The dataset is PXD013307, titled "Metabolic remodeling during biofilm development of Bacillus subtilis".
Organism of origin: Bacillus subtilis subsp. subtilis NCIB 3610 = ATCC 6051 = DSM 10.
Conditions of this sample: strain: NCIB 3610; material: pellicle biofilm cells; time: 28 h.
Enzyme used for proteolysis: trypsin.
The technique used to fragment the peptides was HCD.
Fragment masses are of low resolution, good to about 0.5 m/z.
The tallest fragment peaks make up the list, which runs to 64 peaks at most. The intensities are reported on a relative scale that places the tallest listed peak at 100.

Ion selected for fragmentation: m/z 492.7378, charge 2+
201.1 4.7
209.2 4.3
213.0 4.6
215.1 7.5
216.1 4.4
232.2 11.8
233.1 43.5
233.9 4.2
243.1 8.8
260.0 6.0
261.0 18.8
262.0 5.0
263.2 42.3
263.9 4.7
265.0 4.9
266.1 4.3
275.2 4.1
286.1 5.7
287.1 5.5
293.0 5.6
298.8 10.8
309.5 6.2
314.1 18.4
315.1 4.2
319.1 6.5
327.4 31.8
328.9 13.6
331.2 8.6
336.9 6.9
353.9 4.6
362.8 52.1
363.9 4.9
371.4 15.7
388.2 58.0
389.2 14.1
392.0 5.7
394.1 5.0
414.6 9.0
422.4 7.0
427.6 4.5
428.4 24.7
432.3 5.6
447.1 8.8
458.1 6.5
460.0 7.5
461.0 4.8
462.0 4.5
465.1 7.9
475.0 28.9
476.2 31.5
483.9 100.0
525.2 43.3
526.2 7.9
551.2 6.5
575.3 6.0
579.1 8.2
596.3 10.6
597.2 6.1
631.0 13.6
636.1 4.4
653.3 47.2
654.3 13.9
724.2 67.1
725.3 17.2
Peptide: EMAGAHGVGR (confidence 0.99)
Modifications: none
Calculated monoisotopic mass: 983.4607 Da
Error: +0.4 ppm
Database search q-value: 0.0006
Protein: Argininosuccinate synthase (argG, O34347)
Position in protein: 246-255
Taxon: Bacillus subtilis
Peptide ends: one end was not made by the enzyme
Residues whose order the peaks leave open: G9-R10
Fragment assignments:
201.1 4.7 none
209.2 4.3 none
213.0 4.6 none
215.1 7.5 y2-NH3
216.1 4.4 none
232.2 11.8 y2
233.1 43.5 a2
233.9 4.2 none
243.1 8.8 b2-H2O
260.0 6.0 none
261.0 18.8 b2
262.0 5.0 none
263.2 42.3 y5++
263.9 4.7 none
265.0 4.9 none
266.1 4.3 none
275.2 4.1 none
286.1 5.7 none
287.1 5.5 none
293.0 5.6 none
298.8 10.8 y6++
309.5 6.2 none
314.1 18.4 b3-H2O
315.1 4.2 none
319.1 6.5 none
327.4 31.8 y7++
328.9 13.6 none
331.2 8.6 y3
336.9 6.9 none
353.9 4.6 none
362.8 52.1 y8++
363.9 4.9 none
371.4 15.7 none
388.2 58.0 y4
389.2 14.1 none
392.0 5.7 none
394.1 5.0 none
414.6 9.0 none
422.4 7.0 none
427.6 4.5 none
428.4 24.7 y9++
432.3 5.6 none
447.1 8.8 none
458.1 6.5 none
460.0 7.5 none
461.0 4.8 none
462.0 4.5 none
465.1 7.9 none
475.0 28.9 none
476.2 31.5 none
483.9 100.0 p-H2O++
525.2 43.3 y5
526.2 7.9 y5 iso1
551.2 6.5 none
575.3 6.0 none
579.1 8.2 b6-H2O
596.3 10.6 y6
597.2 6.1 b6
631.0 13.6 none
636.1 4.4 none
653.3 47.2 y7
654.3 13.9 none
724.2 67.1 y8
725.3 17.2 y8 iso1